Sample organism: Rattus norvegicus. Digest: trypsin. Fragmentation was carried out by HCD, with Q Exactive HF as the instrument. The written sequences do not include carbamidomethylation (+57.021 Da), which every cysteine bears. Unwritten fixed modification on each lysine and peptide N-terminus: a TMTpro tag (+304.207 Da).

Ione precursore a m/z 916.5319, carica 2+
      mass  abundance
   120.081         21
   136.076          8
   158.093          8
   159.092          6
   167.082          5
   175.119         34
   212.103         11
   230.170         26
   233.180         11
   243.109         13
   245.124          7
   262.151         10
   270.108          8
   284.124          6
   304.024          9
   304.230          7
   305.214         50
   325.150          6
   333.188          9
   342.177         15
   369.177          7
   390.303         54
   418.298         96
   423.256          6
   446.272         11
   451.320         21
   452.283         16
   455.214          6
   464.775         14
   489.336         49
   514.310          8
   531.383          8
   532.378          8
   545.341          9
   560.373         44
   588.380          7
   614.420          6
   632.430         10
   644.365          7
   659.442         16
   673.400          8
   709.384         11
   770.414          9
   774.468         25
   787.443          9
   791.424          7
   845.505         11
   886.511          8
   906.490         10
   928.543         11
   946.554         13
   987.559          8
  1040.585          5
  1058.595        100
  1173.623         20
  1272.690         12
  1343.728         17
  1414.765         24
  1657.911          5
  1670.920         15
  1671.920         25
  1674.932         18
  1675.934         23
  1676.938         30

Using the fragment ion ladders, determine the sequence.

Precursor m/z 916.5319, charge 2+, neutral mass 1831.049 Da.

Take water plus a proton (19.018) as the start and read the y series from the C-terminus:
y1 175.119: +156.101 = R
y2 262.151: +87.032 = S
y3 333.188: +71.037 = A
y4 446.272: +113.084 = L/I
y5 545.341: +99.069 = V
y6 673.400: +128.059 = Q
y7 787.443: +114.043 = N
y8 886.511: +99.068 = V
y9 987.559: +101.048 = T
y10 1058.595: +71.036 = A
y11 1173.623: +115.028 = D
y12 1272.690: +99.067 = V
y13 1343.728: +71.038 = A
y14 1414.765: +71.037 = A
Last y -> MH+ (whole peptide): 417.29 = L/I with the terminal +304.21

b series, N-terminal end first, starting from the mass of a proton (1.007):
b1 418.298: +417.291 = L/I with the terminal +304.21
b2 489.336: +71.038 = A
b3 560.373: +71.037 = A
b4 659.442: +99.069 = V
b5 774.468: +115.026 = D
b6 845.505: +71.037 = A
b7 946.554: +101.049 = T

Answer: the peptide is LAAVDATVNQVLASR, with calculated mass 1831.049 Da. Caveat: nothing in these steps tells L from I.

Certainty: very strong
Labelled peaks: 158.093 = y1-NH3, 175.119 = y1, 243.109 = internal NQ, 245.124 = y2-NH3, 262.151 = y2, 305.214 = tag ion, 333.188 = y3, 342.177 = internal VNQ, 390.303 = a1, 418.298 = b1, 446.272 = y4, 489.336 = b2, 532.378 = a3, 545.341 = y5, 560.373 = b3, 659.442 = b4, 673.400 = y6, 770.414 = y7-NH3, 774.468 = b5, 787.443 = y7, 845.505 = b6, 886.511 = y8, 928.543 = b7-H2O, 946.554 = b7, 987.559 = y9, 1040.585 = y10-H2O, 1058.595 = y10, 1173.623 = y11, 1272.690 = y12, 1343.728 = y13, 1414.765 = y14